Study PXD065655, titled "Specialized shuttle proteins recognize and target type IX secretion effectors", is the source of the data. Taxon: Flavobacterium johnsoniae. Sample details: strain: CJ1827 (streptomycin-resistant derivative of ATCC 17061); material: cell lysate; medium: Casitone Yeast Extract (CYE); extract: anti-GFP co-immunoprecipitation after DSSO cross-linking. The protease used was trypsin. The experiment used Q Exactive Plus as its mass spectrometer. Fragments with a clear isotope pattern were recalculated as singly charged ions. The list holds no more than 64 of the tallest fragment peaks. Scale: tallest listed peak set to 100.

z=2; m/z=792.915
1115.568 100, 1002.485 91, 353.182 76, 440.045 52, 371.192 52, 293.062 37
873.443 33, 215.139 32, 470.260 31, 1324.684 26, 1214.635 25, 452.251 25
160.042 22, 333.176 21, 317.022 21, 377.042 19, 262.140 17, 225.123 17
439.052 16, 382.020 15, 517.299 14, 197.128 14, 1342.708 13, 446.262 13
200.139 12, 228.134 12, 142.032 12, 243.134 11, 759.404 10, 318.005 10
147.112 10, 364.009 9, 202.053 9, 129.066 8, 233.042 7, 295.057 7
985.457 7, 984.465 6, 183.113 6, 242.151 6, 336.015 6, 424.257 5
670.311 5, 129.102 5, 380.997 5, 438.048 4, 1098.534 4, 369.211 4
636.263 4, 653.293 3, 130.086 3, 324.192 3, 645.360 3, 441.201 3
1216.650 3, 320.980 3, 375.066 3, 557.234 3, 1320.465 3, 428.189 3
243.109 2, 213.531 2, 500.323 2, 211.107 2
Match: EIQVIENNQALADK [firm, 99%]
Calculated monoisotopic mass: 1583.8155 Da
Bonds covered: 12 of 13
Organism: Flavobacterium johnsoniae
Neutral mass: 1583.815 Da
Order taken from the database: E1-I2
What each peak is: 1115.568: y10+; 1002.485: y9+; 353.182: b3-H2O+; 371.192: b3+; 873.443: y8+; 215.139: a2+; 470.260: b4+; 1324.684: y12-H2O+; 1214.635: y11+; 452.251: b4-H2O+; 333.176: y3+; 262.140: y2+; 225.123: b2-H2O+; 517.299: y5+; 1342.708: y12+; 446.262: y4+; 200.139: internal-QV-CO; 228.134: internal-QV; 243.134: b2+; 759.404: y7+; 147.112: y1+; 985.457: y9-NH3+; 984.465: y9-H2O+; 242.151: internal-IQ; 129.102: y1-H2O+; 1098.534: y10-NH3+; 130.086: y1-NH3+; 645.360: y6+; 428.189: internal-NNQA; 243.109: internal-NQ